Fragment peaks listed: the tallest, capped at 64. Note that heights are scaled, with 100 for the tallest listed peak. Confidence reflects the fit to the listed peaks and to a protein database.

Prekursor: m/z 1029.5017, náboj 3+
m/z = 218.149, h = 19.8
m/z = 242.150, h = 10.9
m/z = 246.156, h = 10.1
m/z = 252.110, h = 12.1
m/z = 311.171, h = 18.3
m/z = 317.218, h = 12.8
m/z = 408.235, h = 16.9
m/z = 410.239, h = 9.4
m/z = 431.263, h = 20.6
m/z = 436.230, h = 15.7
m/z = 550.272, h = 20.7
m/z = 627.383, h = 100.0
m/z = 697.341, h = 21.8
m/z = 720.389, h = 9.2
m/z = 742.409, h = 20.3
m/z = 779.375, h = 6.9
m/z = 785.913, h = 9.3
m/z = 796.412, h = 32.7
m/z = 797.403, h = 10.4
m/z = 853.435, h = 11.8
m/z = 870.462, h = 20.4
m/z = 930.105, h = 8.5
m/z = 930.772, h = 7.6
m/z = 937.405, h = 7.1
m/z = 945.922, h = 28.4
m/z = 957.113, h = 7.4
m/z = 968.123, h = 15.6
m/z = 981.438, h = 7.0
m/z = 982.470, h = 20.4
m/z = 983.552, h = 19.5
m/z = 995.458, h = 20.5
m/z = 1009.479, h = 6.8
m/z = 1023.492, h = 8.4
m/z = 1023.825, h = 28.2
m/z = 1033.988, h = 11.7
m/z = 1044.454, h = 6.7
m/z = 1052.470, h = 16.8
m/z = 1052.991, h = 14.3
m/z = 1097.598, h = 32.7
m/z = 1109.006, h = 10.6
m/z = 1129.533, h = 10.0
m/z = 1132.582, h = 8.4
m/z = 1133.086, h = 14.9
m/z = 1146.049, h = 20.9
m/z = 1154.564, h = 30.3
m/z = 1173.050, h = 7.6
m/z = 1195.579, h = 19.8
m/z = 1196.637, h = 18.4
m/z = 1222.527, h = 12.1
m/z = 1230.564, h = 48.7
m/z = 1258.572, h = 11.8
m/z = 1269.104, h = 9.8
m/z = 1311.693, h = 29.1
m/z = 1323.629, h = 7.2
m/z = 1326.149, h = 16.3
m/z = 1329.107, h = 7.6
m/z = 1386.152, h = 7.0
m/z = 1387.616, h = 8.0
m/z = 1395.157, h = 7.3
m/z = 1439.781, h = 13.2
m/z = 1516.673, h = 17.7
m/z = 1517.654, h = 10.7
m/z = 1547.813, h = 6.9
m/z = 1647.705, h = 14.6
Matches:
  AINHNFVGEFEEEMKDVNLQDPVNVAK [0.99]
Mass error: +0.6 ppm
Share of listed intensity explained: 80%
Bond coverage: 22 of 26
Protein match: Uncharacterized protein (PSYICH_LOCUS5550, A0A9P0GCF3)
Location: 236-262
Order not shown by the fragments: A1-I2, N3-H4, P22-V23, A26-K27
Interpreted peaks: y2 = 218.149; LQ internal = 242.150; NH internal = 252.110; PVN internal = 311.171; y3 = 317.218; a4 = 408.235; PVNV internal = 410.239; y4 = 431.263; b4 = 436.230; b5 = 550.272; y6 = 627.383; b6 = 697.341; y13^2+ = 720.389; y7 = 742.409; b7-NH3 = 779.375; y14^2+ = 785.913; b7 = 796.412; b8 = 853.435; y8 = 870.462; b16-NH3^2+ = 937.405; b16^2+ = 945.922; y25^3+ = 968.123; b9 = 982.470; y9 = 983.552; b17^2+ = 995.458; precursor-H2O^3+ = 1023.492; precursor-NH3^3+ = 1023.825; b18^2+ = 1052.470; y10 = 1097.598; b19^2+ = 1109.006; b10 = 1129.533; y20^2+ = 1146.049; b20^2+ = 1173.050; y21^2+ = 1195.579; b21^2+ = 1230.564; b11 = 1258.572; y22^2+ = 1269.104; y12 = 1311.693; y23^2+ = 1326.149; y24-NH3^2+ = 1386.152; b12 = 1387.616; y13 = 1439.781; b13 = 1516.673; b14 = 1647.705

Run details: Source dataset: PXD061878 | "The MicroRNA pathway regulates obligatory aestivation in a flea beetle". Source species: Psylliodes chrysocephalus. The sample: material: whole body, adult females (pool of 4). Proteins were subjected to digestion with trypsin. Acquired on Q Exactive with HCD.